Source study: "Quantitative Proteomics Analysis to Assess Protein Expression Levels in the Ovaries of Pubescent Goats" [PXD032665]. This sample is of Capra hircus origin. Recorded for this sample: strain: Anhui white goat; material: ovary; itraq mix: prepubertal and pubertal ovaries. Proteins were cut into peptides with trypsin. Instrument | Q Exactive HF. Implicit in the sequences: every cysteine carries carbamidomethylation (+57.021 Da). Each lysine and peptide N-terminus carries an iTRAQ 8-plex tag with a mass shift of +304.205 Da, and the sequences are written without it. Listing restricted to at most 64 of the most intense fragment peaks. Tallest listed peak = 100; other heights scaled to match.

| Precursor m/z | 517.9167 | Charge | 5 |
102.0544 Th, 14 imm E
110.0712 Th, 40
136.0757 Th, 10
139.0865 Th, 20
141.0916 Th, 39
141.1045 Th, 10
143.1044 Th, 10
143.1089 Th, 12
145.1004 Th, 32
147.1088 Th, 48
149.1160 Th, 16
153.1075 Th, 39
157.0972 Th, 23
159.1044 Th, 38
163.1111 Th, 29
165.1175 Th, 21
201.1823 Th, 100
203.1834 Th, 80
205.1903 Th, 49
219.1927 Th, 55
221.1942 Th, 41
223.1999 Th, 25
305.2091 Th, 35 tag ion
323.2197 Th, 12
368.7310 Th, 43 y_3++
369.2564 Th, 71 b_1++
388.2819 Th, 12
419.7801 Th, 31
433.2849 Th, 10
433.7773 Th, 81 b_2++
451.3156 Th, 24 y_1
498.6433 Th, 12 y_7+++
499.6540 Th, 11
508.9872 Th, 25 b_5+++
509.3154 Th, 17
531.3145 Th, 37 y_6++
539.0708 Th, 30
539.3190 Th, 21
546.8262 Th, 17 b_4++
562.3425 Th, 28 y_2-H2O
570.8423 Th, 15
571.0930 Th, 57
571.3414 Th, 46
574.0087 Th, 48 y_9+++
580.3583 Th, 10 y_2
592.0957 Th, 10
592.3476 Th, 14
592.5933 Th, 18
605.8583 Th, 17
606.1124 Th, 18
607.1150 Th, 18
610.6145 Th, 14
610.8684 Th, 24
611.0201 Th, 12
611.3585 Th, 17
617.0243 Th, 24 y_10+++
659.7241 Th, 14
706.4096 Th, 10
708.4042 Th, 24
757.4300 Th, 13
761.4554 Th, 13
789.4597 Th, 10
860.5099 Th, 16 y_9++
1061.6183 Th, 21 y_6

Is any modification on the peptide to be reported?
The answer is no.

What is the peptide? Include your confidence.
KEPEKPIDREK
Certainty: near certain
Other possibilities: none

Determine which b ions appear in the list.
b1, b2, b4 and b5.

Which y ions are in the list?
y1, y2, y3, y6, y7, y9 and y10.

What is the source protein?
Histone deacetylase complex subunit SAP18 (SAP18, A0A8C2NMA1), residues 33 to 43.

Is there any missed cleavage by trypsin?
The enzyme failed to cut after K1 and R9, giving a count of 2.